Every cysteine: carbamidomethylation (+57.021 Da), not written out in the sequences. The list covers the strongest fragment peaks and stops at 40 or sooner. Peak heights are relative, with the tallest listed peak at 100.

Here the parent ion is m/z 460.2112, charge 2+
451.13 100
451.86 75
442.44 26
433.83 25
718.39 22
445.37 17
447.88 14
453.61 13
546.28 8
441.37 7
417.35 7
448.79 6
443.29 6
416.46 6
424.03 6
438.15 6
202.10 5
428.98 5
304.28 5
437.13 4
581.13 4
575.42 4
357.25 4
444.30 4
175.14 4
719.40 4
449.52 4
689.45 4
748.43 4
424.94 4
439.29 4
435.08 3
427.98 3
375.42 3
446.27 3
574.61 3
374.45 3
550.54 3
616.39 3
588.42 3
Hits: {"SNGDELER": "99%"}
Modified residues: none
Monoisotopic mass: 918.4043 Da
Precursor error: +3.9 ppm
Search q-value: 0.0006
Order not fixed by the main ion series: S1-N2, G3-D4
Fragment ions:
451.13 100 prec-H2O^2
451.86 75 ?
442.44 26 ?
433.83 25 ?
718.39 22 y6
445.37 17 ?
447.88 14 ?
453.61 13 ?
546.28 8 y4
441.37 7 ?
417.35 7 y3
448.79 6 ?
443.29 6 ?
416.46 6 ?
424.03 6 ?
438.15 6 ?
202.10 5 b2
428.98 5 ?
304.28 5 y2
437.13 4 ?
581.13 4 ?
575.42 4 ?
357.25 4 ?
444.30 4 ?
175.14 4 y1
719.40 4 y6+i
449.52 4 ?
689.45 4 ?
748.43 4 ?
424.94 4 ?
439.29 4 ?
435.08 3 ?
427.98 3 ?
375.42 3 ?
446.27 3 ?
574.61 3 ?
374.45 3 ?
550.54 3 ?
616.39 3 b6
588.42 3 ?

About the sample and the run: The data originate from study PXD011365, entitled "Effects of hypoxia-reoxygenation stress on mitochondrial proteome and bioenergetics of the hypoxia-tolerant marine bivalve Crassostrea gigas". The biological source of the sample is Magallana gigas. Sample details: material: gill mitochondria; extract: phosphoprotein-enriched mitochondrial proteins. The proteins were cleaved with trypsin. Fragments were measured at unit resolution, so match them within 0.5 m/z.